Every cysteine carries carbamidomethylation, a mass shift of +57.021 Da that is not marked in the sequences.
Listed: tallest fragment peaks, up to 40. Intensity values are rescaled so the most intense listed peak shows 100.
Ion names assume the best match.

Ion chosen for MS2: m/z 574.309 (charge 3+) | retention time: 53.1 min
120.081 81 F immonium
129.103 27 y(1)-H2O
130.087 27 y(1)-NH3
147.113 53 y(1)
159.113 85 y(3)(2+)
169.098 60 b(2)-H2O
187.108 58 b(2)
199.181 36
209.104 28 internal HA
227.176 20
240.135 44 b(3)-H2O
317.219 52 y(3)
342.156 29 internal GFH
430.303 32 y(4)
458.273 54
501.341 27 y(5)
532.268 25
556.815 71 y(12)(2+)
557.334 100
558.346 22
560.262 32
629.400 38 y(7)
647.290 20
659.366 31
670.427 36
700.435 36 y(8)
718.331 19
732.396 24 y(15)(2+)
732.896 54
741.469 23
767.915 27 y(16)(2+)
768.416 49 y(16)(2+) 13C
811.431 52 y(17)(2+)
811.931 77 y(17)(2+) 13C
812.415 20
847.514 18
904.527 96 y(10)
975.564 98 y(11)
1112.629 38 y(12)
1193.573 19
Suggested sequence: VSAFGFHAGFAGAALGIK [99%]
Chemical formula: C82H121N21O20
Bonds covered: 12 of 17
Source protein: Saccharopine dehydrogenase [NAD(+), L-lysine-forming] (FUG_LOCUS562304, A0A2H3H402)
Residues: 136-153
Protein's organism: Gibberella zeae

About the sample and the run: Sample from Fusarium graminearum. Protease: trypsin. Which instrument? Q Exactive.